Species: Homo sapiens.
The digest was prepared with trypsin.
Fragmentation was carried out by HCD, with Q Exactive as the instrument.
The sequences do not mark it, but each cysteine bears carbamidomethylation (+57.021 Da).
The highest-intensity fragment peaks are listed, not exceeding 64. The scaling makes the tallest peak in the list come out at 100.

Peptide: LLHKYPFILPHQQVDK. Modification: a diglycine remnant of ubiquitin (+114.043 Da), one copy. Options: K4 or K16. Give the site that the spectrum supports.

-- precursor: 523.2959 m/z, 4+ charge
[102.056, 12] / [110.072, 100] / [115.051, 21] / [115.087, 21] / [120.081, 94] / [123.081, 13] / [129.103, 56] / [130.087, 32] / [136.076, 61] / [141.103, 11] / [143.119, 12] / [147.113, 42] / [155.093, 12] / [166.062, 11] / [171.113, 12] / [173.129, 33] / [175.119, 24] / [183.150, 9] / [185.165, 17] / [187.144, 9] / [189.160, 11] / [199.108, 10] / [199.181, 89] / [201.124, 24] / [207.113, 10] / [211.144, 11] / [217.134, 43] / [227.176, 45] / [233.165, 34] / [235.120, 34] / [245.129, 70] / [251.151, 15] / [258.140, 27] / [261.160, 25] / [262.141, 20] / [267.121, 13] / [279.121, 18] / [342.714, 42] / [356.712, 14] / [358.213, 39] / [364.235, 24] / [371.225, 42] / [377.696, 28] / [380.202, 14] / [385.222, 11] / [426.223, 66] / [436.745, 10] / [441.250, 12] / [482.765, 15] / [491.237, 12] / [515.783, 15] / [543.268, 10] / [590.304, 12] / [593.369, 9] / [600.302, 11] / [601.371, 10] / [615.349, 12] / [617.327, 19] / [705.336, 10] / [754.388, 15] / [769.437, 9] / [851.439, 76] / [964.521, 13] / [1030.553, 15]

The peptide is LLHK[GG]YPFILPHQQVDK; the site is K4. The signal assigned to y(1) at 147.113, y(7)^2 at 426.223 and y(7) at 851.439 is compatible with K4 and not with K16.

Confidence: near certain, 99%
Ions assigned:
- 110.072: imm(H)
- 120.081: imm(F)
- 129.103: y(1)-18
- 130.087: y(1)-17
- 136.076: imm(Y)
- 147.113: y(1)
- 183.150: internal LP-28
- 199.181: a(2)
- 211.144: internal LP
- 217.134: internal PF-28
- 227.176: b(2)
- 233.165: internal FI-28
- 235.120: internal PH
- 245.129: internal PF
- 251.151: internal LH
- 261.160: internal FI
- 262.141: y(2)
- 358.213: internal PFI
- 364.235: b(3)
- 377.696: y(6)^2
- 380.202: internal HK[GG]
- 385.222: b(5)^2
- 426.223: y(7)^2
- 441.250: y(11)^3
- 482.765: y(8)^2
- 491.237: internal PHQQ
- 543.268: internal HK[GG]Y
- 590.304: internal PHQQV
- 600.302: y(5)-17
- 617.327: y(5)
- 705.336: internal PHQQVD
- 754.388: y(6)
- 769.437: b(5)
- 851.439: y(7)
- 964.521: y(8)